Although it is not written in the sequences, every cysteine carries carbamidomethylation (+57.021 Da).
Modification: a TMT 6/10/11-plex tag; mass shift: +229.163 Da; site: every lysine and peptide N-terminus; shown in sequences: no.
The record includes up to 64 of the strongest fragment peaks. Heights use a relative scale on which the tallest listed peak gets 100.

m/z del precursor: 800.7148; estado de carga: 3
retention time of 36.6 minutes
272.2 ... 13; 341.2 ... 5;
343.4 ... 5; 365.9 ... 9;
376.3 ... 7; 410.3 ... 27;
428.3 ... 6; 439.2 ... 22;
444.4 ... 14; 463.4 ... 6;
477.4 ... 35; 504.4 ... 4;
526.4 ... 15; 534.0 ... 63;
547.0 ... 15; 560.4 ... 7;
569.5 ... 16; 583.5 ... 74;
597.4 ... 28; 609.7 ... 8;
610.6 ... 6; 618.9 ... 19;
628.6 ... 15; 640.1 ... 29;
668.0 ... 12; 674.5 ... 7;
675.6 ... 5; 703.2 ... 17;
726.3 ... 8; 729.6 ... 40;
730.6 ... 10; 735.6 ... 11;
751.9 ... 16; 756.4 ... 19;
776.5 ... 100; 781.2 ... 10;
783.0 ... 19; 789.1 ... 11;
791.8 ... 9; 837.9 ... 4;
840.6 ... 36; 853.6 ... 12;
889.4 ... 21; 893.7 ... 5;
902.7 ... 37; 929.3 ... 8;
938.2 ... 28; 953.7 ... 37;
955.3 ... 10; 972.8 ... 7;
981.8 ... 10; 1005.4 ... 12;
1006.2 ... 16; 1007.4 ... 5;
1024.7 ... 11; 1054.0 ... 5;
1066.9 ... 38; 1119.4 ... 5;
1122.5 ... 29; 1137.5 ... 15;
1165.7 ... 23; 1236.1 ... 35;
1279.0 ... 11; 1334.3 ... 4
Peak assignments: y2 +PR 272.2; y3 +S[Phospho] 439.2; y4 +S 526.4; y5 +A 597.4; y6 +E 726.3; y8 +DN 955.3; y9 +S[Phospho] 1122.5; y11++ +VL 668.0; b1 +L 343.4; b2 +T 444.4; b4 +PS 628.6; b7 +PDI 953.7; b7++ 477.4; b8 +I 1066.9; b8++ 534.0; b9 +V 1165.7; b9++ 583.5; b10 +L 1279.0; b10++ 640.1; b14++ 902.7; b15++ +A 938.2; b16++ +S 981.8; y3-H3PO4 341.2; y4-H3PO4 428.3; y10-H3PO4 1137.5; y10-H3PO4++ 569.5; b11-H3PO4++ 674.5; b13-H3PO4++ 789.1; b14-H3PO4++ 853.6; b14-H2O++ 893.7; b15-H3PO4++ 889.4; b15-H2O++ 929.3; b16-H2O++ 972.8; b12++ or y13++ 781.2; b6 or y7 840.6
Matches:
1. LTPSPDIIVLS[Phospho]DNEASS[Phospho]PR	strong
Error: +0.0 ppm
Bonds covered: 13 of 18
Residues whose order the peaks leave open: P3-S4, P5-I7, D12-N13, P18-R19

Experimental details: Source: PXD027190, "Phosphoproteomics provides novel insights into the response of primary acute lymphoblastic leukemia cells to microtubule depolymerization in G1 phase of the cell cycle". Species of origin: Homo sapiens. Sample details: strain: ALL-5 primary acute lymphoblastic leukemia cells; material: cells (G1 phase, elutriated); health: acute lymphoblastic leukemia; medium: Iscove's Modified Dulbecco's Medium with supplements; extract: phosphopeptide enriched (TiO2 and Fe-NTA). Proteins were cut into peptides with trypsin. Mass spectrometer: Orbitrap Fusion Lumos. Expect fragment mass errors of up to 0.5 m/z.